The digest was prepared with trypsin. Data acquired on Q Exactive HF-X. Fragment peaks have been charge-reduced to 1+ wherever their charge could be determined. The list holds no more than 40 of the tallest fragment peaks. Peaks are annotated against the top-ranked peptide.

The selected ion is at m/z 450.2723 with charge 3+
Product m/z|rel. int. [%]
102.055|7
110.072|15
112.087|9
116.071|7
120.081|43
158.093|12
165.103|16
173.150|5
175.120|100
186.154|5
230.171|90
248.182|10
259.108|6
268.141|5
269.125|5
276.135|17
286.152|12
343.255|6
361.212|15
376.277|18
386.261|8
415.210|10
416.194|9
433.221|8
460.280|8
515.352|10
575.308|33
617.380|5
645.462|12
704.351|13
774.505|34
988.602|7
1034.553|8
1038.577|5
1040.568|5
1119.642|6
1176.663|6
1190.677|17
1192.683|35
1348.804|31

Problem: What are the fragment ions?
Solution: 175.120 [y1], 645.462 [y3], 774.505 [y4], 988.602 [y6], 361.212 [b1], 460.280 [b2], 575.308 [b3], 704.351 [b4], 158.093 [y1-NH3], 515.352 [y2-NH3], 1348.804 [precursor], 102.055 [imm E], 112.087 [imm R-NH3], 230.171 [tag ion]

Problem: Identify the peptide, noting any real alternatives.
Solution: [+229.1629]-MVDELK[+229.1629]R, 0.98

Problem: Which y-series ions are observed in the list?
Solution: y1, y3, y4 and y6.

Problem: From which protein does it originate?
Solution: Integrin beta-4 (ITGB4, P16144), residues 657 to 663.